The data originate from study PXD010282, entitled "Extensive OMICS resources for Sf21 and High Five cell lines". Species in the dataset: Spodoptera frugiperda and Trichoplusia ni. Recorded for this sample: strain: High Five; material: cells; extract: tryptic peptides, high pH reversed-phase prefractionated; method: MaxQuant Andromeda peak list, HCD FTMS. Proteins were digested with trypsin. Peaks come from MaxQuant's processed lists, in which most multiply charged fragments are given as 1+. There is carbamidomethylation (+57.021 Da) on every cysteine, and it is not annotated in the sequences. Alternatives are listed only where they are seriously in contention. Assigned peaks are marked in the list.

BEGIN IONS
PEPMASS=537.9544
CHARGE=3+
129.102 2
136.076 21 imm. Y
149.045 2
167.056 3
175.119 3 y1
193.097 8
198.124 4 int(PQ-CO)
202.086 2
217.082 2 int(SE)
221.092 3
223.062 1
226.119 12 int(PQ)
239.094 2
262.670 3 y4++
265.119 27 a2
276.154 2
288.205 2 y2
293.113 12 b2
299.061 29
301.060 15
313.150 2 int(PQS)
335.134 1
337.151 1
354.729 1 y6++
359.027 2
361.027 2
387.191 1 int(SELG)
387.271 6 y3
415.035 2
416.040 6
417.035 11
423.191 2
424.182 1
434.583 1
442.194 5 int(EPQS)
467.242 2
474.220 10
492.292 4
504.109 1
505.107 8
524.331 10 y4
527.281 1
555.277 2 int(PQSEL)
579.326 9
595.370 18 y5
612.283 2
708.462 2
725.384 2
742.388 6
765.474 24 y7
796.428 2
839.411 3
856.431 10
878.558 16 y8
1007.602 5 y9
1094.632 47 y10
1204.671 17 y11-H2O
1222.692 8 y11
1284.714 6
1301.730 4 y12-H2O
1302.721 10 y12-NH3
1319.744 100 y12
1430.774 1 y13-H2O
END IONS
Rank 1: YEPQSELGIAHVIR [0.99]
Chemical formula: C72H114N20O22; Calculated monoisotopic mass: 1610.8417 Da; Share of listed intensity explained: 69%; Bonds covered: 12 of 13; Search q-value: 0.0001; Precursor neutral mass: 1610.841 Da; Stretches of unproven order: Y1-E2